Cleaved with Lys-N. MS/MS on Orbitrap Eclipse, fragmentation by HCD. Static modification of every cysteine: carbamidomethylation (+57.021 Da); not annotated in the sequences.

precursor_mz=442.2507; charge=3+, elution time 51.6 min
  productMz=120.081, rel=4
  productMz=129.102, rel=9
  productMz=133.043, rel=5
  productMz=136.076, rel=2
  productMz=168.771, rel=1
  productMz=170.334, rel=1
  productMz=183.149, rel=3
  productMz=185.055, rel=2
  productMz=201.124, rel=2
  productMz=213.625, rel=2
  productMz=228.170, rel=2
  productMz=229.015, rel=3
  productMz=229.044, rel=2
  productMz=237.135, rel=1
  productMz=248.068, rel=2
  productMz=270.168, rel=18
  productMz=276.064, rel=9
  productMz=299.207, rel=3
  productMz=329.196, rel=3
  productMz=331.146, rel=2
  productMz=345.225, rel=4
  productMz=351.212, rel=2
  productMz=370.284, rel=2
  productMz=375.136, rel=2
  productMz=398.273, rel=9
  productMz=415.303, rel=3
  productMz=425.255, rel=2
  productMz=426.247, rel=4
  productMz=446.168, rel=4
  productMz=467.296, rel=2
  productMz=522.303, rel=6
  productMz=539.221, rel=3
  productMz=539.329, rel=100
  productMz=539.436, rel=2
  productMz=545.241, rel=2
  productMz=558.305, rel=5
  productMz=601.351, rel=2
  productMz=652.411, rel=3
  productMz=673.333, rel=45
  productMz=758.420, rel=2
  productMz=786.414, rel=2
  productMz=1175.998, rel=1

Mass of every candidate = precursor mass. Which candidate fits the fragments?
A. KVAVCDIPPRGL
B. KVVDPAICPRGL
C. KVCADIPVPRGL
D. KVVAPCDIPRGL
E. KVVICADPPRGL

Option A: KVAVCDIPPRGL. Count the b and y ions that match: 10 for A, 5 for B, 2 for C, 3 for D and 5 for E.

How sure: 99%
Annotated peaks: 133.043 imm. C(cam), 228.170 b2, 248.068 internal CD-CO, 270.168 y5 2+, 276.064 internal CD, 299.207 b3, 345.225 y3, 351.212 internal PPR, 398.273 b4, 446.168 internal AVCD, 522.303 y5-NH3, 539.329 y5, 558.305 b5, 652.411 y6, 673.333 b6, 758.420 a7, 786.414 b7